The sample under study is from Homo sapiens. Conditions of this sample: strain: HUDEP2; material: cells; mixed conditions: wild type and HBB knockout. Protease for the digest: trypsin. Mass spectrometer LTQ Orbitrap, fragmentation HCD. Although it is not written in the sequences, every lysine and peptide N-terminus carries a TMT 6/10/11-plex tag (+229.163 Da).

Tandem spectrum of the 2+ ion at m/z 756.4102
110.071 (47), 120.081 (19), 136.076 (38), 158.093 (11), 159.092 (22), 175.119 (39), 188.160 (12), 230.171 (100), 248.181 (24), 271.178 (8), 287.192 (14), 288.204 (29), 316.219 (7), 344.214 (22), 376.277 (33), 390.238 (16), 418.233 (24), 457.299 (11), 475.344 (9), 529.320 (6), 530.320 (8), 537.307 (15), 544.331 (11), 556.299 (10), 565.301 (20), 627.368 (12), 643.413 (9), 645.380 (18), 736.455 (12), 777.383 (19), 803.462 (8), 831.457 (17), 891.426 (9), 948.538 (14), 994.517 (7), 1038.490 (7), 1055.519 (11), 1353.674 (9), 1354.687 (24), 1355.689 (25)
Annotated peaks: 175.119 = y1 +R, 288.204 = y2 +L, 1055.519 = y8, 344.214 = b1 +N, 457.299 = b2 +L, 544.331 = b3 +S, 645.380 = b4 +T, 831.457 = b5 +W, 994.517 = b6 +Y, 158.093 = y1-NH3, 271.178 = y2-NH3, 1038.490 = y8-NH3, 627.368 = b4-H2O, 316.219 = a1, 803.462 = a5, 136.076 = imm Y, 159.092 = imm W, 230.171 = whole tag
Sequence: NLSTWYTELR
How sure: 99%
Modified residues: only the fixed ones
Chemical formula: C66[13C]4H107N16[15N]O20
Theoretical neutral mass: 1510.7983 Da
Error: +5.0 ppm
Share of listed intensity explained: 50%
Neutral mass: 1510.806 Da
Order not fixed by the main ion series: T7-E8